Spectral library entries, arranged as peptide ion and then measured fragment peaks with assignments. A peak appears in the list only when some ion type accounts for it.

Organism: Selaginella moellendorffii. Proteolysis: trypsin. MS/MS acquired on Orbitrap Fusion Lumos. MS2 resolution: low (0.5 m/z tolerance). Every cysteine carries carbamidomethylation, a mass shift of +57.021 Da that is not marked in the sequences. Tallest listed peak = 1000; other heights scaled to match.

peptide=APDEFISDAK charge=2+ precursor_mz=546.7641
(402.4,118) <y4-H2O>;(413.6,236) <b4>;(533.7,531) <y5>;(537.6,1000) <p-H2O++>;(673.7,264) <b6>;(680.7,197) <y6>;(857.5,117) <b8-H2O>;(875.5,198) <b8>
Confidence in the match: fairly confident

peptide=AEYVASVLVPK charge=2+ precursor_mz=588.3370
(343.3,79) <y3>;(463.5,138) <b4>;(534.4,130) <b5>;(579.0,1000) <p-H2O++>;(642.7,134) <y6>;(713.6,91) <y7>;(833.5,210) <b8>;(834.6,103) <b8 iso1>;
(932.7,253) <b9>;(933.7,141) <b9 iso1>
Confidence in the match: fairly confident

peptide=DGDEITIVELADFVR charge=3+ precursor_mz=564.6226
(274.3,125) <y2>;(421.4,105) <y3>;(486.9,176) <b9++>;(536.4,985) <y4>;(537.4,149) <y4 iso1>;(543.5,855) <b10++>;(581.9,201) <y10++>;(607.5,712) <y5>;
(608.4,182) <y5 iso1>;(720.7,222) <y6>;(726.5,126) <b7-H2O>;(744.5,327) <b7>;(759.5,434) <b14++>;(843.7,144) <b8>;(849.7,186) <y7>;(972.6,1000) <b9>;
(1085.7,165) <b10>;(1086.6,131) <b10 iso1>
Confidence in the match: confident

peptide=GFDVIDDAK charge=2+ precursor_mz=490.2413
(177.3,173) <a2>;(205.1,152) <b2>;(218.2,47) <y2>;(320.3,289) <b3>;(333.4,50) <y3>;(388.4,71) <y7++>;(391.4,159) <a4>;(419.2,497) <b4>;
(420.3,80) <b4 iso1>;(448.3,312) <y4>;(481.5,699) <p-H2O++>;(532.4,279) <b5>;(533.4,69) <b5 iso1>;(561.4,1000) <y5>;(562.4,234) <y5 iso1>;(660.5,413) <y6>;
(661.6,111) <y6 iso1>;(762.6,127) <b7>;(763.5,54) <b7 iso1>;(775.5,891) <y7>;(776.6,530) <y7 iso1>;(833.6,64) <b8>
Confidence in the match: confident

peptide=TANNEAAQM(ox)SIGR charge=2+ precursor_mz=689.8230
(345.2,146) <y3>;(373.2,113) <a4>;(384.2,115) <b4-NH3>;(530.4,186) <b5>;(604.2,400) <y11++>;(681.3,1000) <p-H2O++>;(707.7,311) <y6>;(778.5,602) <y7>;
(779.5,308) <y7 iso1>;(849.6,452) <y8>;(850.6,197) <y8 iso1>;(978.6,223) <y9>;(979.7,137) <y9 iso1>;(1147.7,164) <b11>;(1204.8,106) <b12>;(1206.8,148) <y11>
Confidence in the match: confident